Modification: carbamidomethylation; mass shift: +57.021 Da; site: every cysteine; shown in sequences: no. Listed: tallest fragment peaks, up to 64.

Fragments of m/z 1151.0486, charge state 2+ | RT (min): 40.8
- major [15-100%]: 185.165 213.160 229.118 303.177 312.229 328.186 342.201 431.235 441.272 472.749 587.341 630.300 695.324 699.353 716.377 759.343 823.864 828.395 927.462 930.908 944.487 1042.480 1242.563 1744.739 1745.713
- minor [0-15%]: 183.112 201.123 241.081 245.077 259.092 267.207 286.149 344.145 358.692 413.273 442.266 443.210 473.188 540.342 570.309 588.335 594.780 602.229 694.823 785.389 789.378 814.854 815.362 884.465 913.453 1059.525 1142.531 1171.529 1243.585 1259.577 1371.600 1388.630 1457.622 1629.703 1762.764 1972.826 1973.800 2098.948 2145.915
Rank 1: VLVEVDEEEAEDVEEQRQR
Confidence: 99%
Elemental formula: C94H153N27O40 | Precursor error: +2.5 ppm | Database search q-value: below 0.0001 | Organism: Leishmania mexicana | Measured neutral mass: 2300.083 Da | Order not shown by the fragments: V1-L2, V13-E14, Q16-R17, Q18-R19
Assigned peaks:
185.165	a2
201.123	internal VE-CO
213.160	b2
229.118	internal VE
241.081	internal EE-H2O
245.077	internal DE
259.092	internal EE
286.149	y2-NH3
303.177	y2
312.229	b3
328.186	internal VEV
342.201	internal LVE
344.145	internal EVD
413.273	a4
441.272	b4
443.210	internal VEVD
473.188	internal EVDE
540.342	b5
570.309	y4-NH3
587.341	y4
594.780	y9^2
630.300	y10^2
694.823	y11^2
695.324	y11^2 iso1
699.353	y5-NH3
716.377	y5
759.343	y12^2
814.854	y13-H2O^2
815.362	y13-NH3^2
823.864	y13^2
828.395	y6-NH3
913.453	b8
927.462	y7-NH3
930.908	y15^2
944.487	y7
1042.480	b9
1059.525	y8
1142.531	parent-NH3^2
1171.529	y9-NH3
1242.563	b11
1259.577	y10
1371.600	y11-NH3
1388.630	y11
1629.703	y13-NH3
1744.739	y14-NH3
1972.826	y16-NH3

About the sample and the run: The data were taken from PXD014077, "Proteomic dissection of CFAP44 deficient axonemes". The sample was taken from Leishmania mexicana MHOM/GT/2001/U1103. Experimental condition: strain: MHOM/GT/2001/U1103 Cas9 T7; material: flagellar skeletons (axonemes) of promastigotes; genotype: parental (Cas9 T7); extract: detergent- and salt-insoluble flagellar skeleton fraction. The digest was prepared with trypsin. Setup: Q Exactive, HCD.